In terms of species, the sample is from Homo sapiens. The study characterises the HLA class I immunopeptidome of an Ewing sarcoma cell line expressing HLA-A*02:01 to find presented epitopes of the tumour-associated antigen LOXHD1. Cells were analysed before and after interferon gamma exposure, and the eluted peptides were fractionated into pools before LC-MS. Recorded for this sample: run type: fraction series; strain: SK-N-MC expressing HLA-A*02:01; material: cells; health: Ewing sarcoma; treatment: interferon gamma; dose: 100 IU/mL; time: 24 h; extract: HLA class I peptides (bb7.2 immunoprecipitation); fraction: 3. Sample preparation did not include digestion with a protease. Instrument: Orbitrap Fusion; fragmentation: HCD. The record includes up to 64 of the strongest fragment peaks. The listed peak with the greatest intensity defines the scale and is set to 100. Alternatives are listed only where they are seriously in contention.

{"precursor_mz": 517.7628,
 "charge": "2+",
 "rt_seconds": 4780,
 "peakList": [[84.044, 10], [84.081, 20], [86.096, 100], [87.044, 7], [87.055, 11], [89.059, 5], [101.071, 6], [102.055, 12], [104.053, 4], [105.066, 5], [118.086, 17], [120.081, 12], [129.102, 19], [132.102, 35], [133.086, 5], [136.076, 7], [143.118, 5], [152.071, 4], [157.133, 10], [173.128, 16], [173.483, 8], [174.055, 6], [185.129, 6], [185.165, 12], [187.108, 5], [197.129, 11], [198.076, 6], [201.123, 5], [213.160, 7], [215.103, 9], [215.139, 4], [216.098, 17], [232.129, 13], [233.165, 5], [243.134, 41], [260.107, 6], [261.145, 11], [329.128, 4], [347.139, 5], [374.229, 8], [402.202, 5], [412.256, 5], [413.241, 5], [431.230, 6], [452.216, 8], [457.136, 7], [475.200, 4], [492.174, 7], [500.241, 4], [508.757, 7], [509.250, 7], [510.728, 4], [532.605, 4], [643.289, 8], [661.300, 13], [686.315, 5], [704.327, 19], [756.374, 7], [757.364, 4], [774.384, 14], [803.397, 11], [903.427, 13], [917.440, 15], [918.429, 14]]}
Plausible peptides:
1) SQMQSVIEL (confidence 0.99)
Molecular formula: C43H75N11O16S
Precursor error: -0.3 ppm
Bond coverage: 6 of 8
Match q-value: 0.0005
Protein's organism: Homo sapiens
Order not fixed by the main ion series: S1-Q2, S5-V6
Assignments:
- 132.102: y1
- 261.145: y2
- 374.229: y3
- 216.098: b2
- 347.139: b3
- 475.200: b4
- 661.300: b6
- 774.384: b7
- 903.427: b8
- 243.134: y2-18
- 329.128: b3-18
- 643.289: b6-18
- 756.374: b7-18
- 757.364: b7-17
- 508.757: precursor-18^2
- 509.250: precursor-17^2
- 185.165: int(VI-28)
- 187.108: int(SV)
- 213.160: int(VI)
- 260.107: int(QM)
- 84.044: imm E-18
- 86.096: imm L/I
- 101.071: imm Q
- 102.055: imm E
- 104.053: imm M